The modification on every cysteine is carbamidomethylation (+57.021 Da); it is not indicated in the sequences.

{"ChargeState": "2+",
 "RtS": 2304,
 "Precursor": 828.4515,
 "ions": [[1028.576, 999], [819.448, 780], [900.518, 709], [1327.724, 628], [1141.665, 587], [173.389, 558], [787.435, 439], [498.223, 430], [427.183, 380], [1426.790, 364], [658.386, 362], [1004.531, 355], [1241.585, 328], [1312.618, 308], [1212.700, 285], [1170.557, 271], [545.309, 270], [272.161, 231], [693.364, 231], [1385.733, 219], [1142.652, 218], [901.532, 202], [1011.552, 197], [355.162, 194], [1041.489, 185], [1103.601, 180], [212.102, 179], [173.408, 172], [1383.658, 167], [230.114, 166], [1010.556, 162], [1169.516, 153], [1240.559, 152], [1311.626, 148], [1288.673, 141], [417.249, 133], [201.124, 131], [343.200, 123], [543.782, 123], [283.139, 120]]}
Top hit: QTVDALQLEIQELR
Confidence in the match: 0.99
Alternatives: none
Chemical formula: C71H122N20O25; Precursor mass error: -0.3 ppm; Bonds covered: 10 of 13; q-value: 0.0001; Protein's organism: Ferrimicrobium acidiphilum; Neutral mass: 1654.888 Da; Order taken from the database: Q1-T2, E12-R14
Fragment annotation: y3 +ELR = 417.249, y4 +Q = 545.309, y5 +I = 658.386, y6 +E = 787.435, y7 +L = 900.518, y8 +Q = 1028.576, y9 +L = 1141.665, y10 +A = 1212.700, y11 +D = 1327.724, y12 +V = 1426.790, b2 +QT = 230.114, y8-H2O = 1010.556, y8-NH3 = 1011.552, b2-H2O = 212.102, b4-NH3 = 427.183, b5-NH3 = 498.223, prec-H2O++ = 819.448, int TV = 201.124

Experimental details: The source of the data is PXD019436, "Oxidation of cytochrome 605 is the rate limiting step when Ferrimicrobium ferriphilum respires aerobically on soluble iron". Taxonomy: Ferrimicrobium acidiphilum DSM 19497. Proteolytic enzyme: trypsin. The spectra come from Orbitrap Fusion, and fragmentation was by HCD.